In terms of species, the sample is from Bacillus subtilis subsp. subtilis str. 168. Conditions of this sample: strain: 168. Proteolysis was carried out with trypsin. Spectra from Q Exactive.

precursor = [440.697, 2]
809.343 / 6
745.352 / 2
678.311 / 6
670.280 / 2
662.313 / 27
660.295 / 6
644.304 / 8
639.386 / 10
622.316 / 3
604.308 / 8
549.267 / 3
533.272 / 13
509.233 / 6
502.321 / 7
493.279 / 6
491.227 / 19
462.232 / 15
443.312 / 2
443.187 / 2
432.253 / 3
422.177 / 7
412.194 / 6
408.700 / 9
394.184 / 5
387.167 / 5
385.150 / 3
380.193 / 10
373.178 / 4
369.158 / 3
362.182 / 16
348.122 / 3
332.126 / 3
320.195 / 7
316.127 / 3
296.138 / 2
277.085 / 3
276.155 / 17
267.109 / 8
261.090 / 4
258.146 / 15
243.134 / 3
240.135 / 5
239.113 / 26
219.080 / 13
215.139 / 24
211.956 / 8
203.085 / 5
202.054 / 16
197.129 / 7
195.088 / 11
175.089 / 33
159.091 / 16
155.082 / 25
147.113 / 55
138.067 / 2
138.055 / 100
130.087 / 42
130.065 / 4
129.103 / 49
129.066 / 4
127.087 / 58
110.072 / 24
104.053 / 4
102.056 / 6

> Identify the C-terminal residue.
Lysine (K)

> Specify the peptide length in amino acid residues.
Peptide length = 7 residues.

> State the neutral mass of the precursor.
879.379 Da, i.e. (m/z − 1.00728) × 2.

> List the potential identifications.
AM(ox)EAWEK
Match probability: 99%

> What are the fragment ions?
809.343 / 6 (y(6))
745.352 / 2 (y(6)-CH4SO)
678.311 / 6 (unknown)
670.280 / 2 (b(6)-CH4SO)
662.313 / 27 (y(5))
660.295 / 6 (unknown)
644.304 / 8 (y(5)-H2O)
639.386 / 10 (unknown)
622.316 / 3 (unknown)
604.308 / 8 (unknown)
549.267 / 3 (unknown)
533.272 / 13 (y(4))
509.233 / 6 (unknown)
502.321 / 7 (unknown)
493.279 / 6 (unknown)
491.227 / 19 (unknown)
462.232 / 15 (y(3))
443.312 / 2 (unknown)
443.187 / 2 (unknown)
432.253 / 3 (unknown)
422.177 / 7 (unknown)
412.194 / 6 (unknown)
408.700 / 9 (precursor-CH4SO(2+))
394.184 / 5 (unknown)
387.167 / 5 (internal EAW)
385.150 / 3 (unknown)
380.193 / 10 (unknown)
373.178 / 4 (unknown)
369.158 / 3 (internal EAW-H2O)
362.182 / 16 (unknown)
348.122 / 3 (b(3))
332.126 / 3 (unknown)
320.195 / 7 (unknown)
316.127 / 3 (unknown)
296.138 / 2 (unknown)
277.085 / 3 (unknown)
276.155 / 17 (y(2))
267.109 / 8 (unknown)
261.090 / 4 (unknown)
258.146 / 15 (y(2)-H2O)
243.134 / 3 (unknown)
240.135 / 5 (unknown)
239.113 / 26 (unknown)
219.080 / 13 (b(2))
215.139 / 24 (unknown)
211.956 / 8 (unknown)
203.085 / 5 (unknown)
202.054 / 16 (unknown)
197.129 / 7 (unknown)
195.088 / 11 (unknown)
175.089 / 33 (unknown)
159.091 / 16 (immonium W)
155.082 / 25 (b(2)-CH4SO)
147.113 / 55 (y(1))
138.067 / 2 (unknown)
138.055 / 100 (unknown)
130.087 / 42 (y(1)-NH3)
130.065 / 4 (unknown)
129.103 / 49 (y(1)-H2O)
129.066 / 4 (unknown)
127.087 / 58 (unknown)
110.072 / 24 (unknown)
104.053 / 4 (immonium M)
102.056 / 6 (immonium E)

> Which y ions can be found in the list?
y1, y2, y3, y4, y5 and y6.

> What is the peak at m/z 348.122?
m/z 348.122 is identified as b(3), representing the first 3 residues (AME), charge 1+.

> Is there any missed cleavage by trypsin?
There are none.

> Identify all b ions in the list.
b2 and b3.